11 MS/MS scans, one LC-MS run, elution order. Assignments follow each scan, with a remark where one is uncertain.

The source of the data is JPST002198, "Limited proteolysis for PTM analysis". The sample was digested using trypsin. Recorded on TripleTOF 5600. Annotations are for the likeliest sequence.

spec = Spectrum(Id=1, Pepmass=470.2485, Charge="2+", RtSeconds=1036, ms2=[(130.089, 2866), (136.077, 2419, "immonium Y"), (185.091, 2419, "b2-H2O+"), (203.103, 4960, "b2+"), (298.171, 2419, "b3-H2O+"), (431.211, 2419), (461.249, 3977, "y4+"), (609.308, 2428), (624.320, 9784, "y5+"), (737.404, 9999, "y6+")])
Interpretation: TTLYTANR
Confidence in the match: 90%

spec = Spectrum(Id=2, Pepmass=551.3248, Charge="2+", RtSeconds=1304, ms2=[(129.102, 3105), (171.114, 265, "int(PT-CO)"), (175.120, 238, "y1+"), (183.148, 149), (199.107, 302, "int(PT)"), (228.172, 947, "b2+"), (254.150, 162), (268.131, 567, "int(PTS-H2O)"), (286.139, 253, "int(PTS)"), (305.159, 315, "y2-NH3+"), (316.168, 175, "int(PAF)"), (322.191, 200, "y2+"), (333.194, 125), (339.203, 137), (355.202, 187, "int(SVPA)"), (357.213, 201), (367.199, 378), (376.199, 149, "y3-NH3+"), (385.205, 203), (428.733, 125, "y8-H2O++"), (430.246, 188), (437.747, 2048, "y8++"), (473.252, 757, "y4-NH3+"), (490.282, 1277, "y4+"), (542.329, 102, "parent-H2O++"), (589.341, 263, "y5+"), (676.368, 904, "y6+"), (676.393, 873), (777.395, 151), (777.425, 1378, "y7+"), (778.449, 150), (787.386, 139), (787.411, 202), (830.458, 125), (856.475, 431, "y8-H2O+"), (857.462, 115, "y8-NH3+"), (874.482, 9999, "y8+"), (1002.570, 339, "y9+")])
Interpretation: VKPTSVPAFR
Confidence in the match: 90%

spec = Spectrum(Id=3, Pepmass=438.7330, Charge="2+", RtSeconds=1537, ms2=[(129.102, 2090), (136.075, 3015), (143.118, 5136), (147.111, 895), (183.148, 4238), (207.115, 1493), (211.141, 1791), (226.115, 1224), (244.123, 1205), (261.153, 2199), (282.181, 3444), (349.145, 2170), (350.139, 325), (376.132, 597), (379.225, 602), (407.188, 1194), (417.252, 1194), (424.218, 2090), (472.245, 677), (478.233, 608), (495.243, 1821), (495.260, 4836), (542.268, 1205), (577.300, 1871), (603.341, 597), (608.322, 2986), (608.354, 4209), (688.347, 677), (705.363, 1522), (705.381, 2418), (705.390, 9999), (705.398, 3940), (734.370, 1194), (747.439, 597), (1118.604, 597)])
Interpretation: unidentified

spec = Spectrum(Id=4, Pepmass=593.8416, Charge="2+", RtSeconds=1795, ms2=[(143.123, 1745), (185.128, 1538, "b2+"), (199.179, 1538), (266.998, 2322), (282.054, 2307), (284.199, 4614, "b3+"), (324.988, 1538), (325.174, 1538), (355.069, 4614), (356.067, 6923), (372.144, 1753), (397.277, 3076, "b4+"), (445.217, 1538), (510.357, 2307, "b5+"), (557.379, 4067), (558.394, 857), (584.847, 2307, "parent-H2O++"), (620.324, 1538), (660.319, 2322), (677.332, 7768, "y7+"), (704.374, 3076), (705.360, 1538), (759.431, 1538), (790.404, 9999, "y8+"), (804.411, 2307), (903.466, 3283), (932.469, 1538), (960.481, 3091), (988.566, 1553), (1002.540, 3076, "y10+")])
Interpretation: IAVLLGGTSAER
Confidence in the match: 90%

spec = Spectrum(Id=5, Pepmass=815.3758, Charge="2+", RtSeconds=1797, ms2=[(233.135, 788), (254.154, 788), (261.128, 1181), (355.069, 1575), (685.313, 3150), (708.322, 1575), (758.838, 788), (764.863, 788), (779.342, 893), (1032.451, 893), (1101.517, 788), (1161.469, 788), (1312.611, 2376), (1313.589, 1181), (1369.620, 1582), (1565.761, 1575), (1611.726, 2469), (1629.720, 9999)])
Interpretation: no peptide assigned

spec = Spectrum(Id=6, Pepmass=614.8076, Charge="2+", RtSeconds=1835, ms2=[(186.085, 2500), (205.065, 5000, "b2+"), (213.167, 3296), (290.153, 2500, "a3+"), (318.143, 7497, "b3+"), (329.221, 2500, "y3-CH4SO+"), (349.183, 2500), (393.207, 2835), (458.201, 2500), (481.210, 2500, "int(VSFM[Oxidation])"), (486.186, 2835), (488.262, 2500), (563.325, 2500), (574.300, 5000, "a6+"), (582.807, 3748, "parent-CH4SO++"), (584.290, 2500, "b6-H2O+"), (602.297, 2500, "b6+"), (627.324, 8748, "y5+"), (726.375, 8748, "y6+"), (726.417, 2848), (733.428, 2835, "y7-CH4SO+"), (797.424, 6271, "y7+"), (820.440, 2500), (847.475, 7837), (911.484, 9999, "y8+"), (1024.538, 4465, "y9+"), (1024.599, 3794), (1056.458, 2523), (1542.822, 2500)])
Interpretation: GM[Oxidation]INAVSFM[Oxidation]VK
Confidence in the match: 99%

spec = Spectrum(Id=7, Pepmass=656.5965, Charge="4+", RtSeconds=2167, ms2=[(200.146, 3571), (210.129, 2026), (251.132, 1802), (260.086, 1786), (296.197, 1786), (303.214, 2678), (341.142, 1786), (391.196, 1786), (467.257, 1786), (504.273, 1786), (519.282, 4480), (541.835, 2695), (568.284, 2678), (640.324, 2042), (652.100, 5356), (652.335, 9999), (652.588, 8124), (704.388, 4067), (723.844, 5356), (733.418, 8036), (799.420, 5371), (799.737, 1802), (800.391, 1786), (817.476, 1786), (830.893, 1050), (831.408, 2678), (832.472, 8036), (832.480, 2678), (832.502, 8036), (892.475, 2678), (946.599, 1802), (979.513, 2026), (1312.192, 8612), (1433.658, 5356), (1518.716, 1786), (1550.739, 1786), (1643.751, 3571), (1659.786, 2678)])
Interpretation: no peptide assigned

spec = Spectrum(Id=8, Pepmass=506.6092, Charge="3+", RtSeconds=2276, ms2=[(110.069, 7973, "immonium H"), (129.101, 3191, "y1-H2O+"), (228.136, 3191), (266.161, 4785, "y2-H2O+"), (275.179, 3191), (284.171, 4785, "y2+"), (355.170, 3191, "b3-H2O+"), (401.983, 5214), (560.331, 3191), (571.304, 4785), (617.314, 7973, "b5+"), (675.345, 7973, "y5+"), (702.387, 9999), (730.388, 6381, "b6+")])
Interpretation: ESRPFILDYLHK
Confidence in the match: 90%

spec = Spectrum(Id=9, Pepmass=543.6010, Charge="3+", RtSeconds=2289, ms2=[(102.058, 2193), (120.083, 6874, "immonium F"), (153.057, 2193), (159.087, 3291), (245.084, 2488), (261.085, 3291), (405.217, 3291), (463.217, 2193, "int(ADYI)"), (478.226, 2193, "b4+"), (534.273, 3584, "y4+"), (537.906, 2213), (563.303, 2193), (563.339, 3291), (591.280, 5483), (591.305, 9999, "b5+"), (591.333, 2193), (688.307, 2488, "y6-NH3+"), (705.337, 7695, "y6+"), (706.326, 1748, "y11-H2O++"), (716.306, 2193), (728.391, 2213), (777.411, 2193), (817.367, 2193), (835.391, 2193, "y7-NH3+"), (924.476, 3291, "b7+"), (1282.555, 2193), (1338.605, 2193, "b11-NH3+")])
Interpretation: KADYIWFNGEMVR
Confidence in the match: 90%

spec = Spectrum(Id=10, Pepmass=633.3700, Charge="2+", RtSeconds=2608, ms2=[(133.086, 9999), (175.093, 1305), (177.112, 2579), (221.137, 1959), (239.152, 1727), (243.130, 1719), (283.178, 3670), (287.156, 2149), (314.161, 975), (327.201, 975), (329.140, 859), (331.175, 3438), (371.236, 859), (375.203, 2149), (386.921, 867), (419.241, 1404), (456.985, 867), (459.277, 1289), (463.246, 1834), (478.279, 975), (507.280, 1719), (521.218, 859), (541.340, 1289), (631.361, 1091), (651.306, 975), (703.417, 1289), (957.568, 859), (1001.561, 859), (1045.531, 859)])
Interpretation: unknown

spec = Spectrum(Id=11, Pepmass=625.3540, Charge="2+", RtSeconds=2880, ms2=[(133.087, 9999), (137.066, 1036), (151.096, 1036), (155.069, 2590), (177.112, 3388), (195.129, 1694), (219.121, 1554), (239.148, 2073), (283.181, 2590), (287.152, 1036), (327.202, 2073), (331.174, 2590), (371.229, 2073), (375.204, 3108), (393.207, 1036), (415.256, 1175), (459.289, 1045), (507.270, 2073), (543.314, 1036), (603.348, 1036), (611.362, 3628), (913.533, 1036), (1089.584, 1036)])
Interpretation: no confident match